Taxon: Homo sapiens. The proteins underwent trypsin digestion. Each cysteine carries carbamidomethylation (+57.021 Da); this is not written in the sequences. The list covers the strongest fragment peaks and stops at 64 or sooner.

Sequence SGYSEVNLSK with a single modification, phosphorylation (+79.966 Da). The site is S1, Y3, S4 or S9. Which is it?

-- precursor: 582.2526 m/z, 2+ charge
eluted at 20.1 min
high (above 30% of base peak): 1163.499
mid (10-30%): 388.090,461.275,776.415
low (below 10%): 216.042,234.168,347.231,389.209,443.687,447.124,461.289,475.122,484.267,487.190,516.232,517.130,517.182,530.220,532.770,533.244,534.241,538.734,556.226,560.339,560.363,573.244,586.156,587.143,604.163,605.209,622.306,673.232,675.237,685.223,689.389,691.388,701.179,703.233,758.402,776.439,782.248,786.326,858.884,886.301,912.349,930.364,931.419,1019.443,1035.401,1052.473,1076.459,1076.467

Take b3 at 388.090 and y7 at 776.415: this evidence fits Y3 and not S4. Checked against y9++ at 538.734, y8 at 1019.443 and y9 at 1076.467: Y3 fits, no fit for S1. A modification at Y3 accounts for b3 at 388.090, y4 at 461.275 and y7 at 776.415, whereas one at S9 does not. Y3 is the site: SGY(+79.97)SEVNLSK.

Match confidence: confident
Peak assignments:
mz,ion
1163.499,p
776.415,y7
388.090,b3
461.275,y4
1019.443,y8
703.233,b6
689.389,y6
538.734,y9++
573.244,p-H2O++
560.339,y5
1076.467,y9
604.163,b5
586.156,b5-H2O
912.349,b8-H2O
930.364,b8
675.237,a6
530.220,y9-NH3++
685.223,b6-H2O
347.231,y3
475.122,b4
216.042,immonium Y(ph)
517.130,internal GY(+79.97)SE
758.402,y7-H2O